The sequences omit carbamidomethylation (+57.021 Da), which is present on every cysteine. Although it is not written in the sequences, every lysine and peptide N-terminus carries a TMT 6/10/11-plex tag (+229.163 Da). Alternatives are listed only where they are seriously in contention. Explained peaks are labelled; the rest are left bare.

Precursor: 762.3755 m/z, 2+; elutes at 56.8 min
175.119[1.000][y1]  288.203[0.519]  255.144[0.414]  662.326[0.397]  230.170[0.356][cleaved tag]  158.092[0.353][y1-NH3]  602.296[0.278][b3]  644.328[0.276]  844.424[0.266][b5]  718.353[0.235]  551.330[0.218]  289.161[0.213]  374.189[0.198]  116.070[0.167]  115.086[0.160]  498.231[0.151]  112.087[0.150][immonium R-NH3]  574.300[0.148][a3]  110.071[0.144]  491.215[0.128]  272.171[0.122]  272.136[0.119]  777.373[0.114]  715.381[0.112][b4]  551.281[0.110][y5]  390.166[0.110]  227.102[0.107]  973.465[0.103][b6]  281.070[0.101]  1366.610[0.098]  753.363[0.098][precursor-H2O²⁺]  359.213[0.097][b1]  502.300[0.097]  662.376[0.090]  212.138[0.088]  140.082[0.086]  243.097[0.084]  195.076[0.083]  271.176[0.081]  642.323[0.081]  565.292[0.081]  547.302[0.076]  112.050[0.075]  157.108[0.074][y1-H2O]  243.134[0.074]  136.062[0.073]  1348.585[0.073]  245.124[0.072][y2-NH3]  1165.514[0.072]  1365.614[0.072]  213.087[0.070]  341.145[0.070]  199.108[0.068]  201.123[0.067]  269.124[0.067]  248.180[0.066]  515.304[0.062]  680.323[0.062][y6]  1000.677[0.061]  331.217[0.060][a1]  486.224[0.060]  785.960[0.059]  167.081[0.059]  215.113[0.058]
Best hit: ENELEETSTSR (firm)
Mods: only the fixed ones | Theoretical neutral mass: 1522.7314 Da | Precursor error: +3.3 ppm | Explained intensity: 36% | Protein: Transcription factor TFIIIB component B'' homolog (BDP1, A6H8Y1) | Location: 1320-1330

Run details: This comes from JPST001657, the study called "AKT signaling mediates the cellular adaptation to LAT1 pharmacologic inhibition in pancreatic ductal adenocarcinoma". The sample was taken from Homo sapiens. Digest: trypsin. Acquisition was done on Q Exactive.